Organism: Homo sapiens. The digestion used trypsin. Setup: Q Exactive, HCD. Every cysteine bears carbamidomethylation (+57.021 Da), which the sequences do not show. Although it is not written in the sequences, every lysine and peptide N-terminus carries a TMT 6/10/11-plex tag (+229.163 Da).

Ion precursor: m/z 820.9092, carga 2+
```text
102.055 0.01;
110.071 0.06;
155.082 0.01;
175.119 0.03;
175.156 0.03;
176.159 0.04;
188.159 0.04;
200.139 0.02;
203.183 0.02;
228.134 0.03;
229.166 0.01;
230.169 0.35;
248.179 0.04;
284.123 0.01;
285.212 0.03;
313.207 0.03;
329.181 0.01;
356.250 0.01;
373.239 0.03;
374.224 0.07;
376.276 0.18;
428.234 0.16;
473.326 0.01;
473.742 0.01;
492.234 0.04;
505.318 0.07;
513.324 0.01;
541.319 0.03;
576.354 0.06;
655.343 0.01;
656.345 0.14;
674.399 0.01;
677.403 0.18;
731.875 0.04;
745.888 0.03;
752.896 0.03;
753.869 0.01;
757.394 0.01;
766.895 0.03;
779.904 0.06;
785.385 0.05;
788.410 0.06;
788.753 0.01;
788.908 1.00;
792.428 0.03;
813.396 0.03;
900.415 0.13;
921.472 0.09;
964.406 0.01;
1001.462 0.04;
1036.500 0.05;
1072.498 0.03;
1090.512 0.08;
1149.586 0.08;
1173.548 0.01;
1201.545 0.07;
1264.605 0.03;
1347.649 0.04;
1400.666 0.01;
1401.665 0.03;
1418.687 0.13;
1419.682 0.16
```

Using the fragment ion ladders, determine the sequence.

Converting the precursor at m/z 820.9092 (2+) to neutral mass gives 1639.804 Da.

Stepping through the y ions from the C-terminus, beginning from water plus a proton (19.018):
y1 376.276: +357.258 = K(+229.16)
y2 505.318: +129.042 = E
y3 576.354: +71.036 = A
y4 677.403: +101.049 = T
y5 792.428: +115.025 = D
y6 921.472: +129.044 = E
y7 1036.500: +115.028 = D
y8 1149.586: +113.086 = L/I
y9 1264.605: +115.019 = D
Going from the last y ion to the whole peptide (MH+): 376.21 = M(+15.99) with the terminal +229.16

b-ion ladder, read starting at the N-terminus, from a single proton (1.007):
b2 492.234: +491.227 = tentatively D + M(+15.99), or M + M, after taking off the terminal +229.16, order unknown
b(n) 964.406: +472.172 = an open gap

It matches M(+15.99)DLDEDTAEK, which is 1639.802 Da by calculation. The ladders do not distinguish L from I.

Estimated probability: 99%
Peak assignments: y1 at 376.28 | y2 at 505.32 | y3 at 576.35 | y4 at 677.40 | y5 at 792.43 | y6 at 921.47 | y7 at 1036.50 | y8 at 1149.59 | y9 at 1264.61 | b2 at 492.23 | b6 at 964.41 | b2-CH4SO at 428.23 | b3-CH4SO at 541.32 | b4-CH4SO at 656.35 | b5-CH4SO at 785.39 | b6-CH4SO at 900.42 | b7-CH4SO at 1001.46 | b8-CH4SO at 1072.50 | b9-CH4SO at 1201.55 | parent-CH4SO 2+ at 788.91 | Imm-E at 102.06 | cleaved tag at 230.17